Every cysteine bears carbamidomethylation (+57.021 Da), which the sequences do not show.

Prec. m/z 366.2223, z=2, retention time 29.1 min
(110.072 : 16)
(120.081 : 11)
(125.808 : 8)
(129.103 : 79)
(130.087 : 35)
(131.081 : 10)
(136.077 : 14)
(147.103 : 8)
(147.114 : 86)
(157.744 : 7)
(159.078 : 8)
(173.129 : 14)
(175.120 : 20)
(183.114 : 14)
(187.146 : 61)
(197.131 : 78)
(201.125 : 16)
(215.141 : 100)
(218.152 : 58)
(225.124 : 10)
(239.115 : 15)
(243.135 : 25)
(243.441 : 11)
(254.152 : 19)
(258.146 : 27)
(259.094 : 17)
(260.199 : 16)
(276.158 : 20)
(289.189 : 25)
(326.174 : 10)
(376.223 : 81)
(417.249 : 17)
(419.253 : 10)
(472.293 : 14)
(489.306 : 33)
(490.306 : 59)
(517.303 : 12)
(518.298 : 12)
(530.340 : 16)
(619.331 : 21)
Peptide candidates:
- ELLSAAK: 98%
Mods: none; Precursor error: +10.3 ppm; Explained intensity: 51%; Backbone bonds with an ion: 5 of 6; Species: Homo sapiens; Measured neutral mass: 730.430 Da; Stretches of unproven order: E1-L2
What each peak is:
147.114	y1+
218.152	y2+
289.189	y3+
376.223	y4+
489.306	y5+
243.135	b2+
129.103	y1-H2O+
130.087	y1-NH3+
201.125	y2-NH3+
225.124	b2-H2O+
215.141	a2+
131.081	int SA-CO
159.078	int SA

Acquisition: The protease used was trypsin. Mass spectrometer: Orbitrap Fusion Lumos. Fragmentation method: HCD.